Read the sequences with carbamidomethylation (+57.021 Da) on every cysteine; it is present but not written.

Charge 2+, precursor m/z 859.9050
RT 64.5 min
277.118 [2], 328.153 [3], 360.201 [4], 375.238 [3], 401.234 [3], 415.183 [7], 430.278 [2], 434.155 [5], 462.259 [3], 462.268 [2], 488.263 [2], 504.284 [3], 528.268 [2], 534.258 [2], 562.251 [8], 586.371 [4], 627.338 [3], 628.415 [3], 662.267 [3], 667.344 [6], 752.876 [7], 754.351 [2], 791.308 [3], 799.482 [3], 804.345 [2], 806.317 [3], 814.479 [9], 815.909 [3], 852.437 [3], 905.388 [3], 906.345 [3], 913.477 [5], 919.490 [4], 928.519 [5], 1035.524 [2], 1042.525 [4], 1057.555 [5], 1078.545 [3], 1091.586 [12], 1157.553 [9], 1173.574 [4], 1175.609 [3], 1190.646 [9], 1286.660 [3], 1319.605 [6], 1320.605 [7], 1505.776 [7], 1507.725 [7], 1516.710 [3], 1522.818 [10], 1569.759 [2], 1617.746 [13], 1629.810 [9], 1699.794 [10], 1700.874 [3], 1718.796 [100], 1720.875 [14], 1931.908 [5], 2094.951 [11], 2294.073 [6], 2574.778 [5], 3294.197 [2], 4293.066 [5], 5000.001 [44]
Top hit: TPEAYDEVFYETVR
Match confidence: high
Calculated monoisotopic mass: 1717.7835 Da
Bonds covered: 10 of 13
Assignments: 328.153 [b(3)], 375.238 [y(3)], 504.284 [y(4)], 534.258 [a(5)], 562.251 [b(5)], 667.344 [y(5)], 806.317 [b(7)], 905.388 [b(8)], 913.477 [y(7)], 1042.525 [y(8)], 1157.553 [y(9)], 1320.605 [y(10)], 1617.746 [y(13)], 1718.796 [p]

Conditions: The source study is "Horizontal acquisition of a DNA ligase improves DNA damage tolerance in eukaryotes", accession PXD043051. This sample is of Adineta vaga origin. Sample details: material: whole animal soluble protein extract. Digestion enzyme: trypsin. Spectrometer: timsTOF Pro.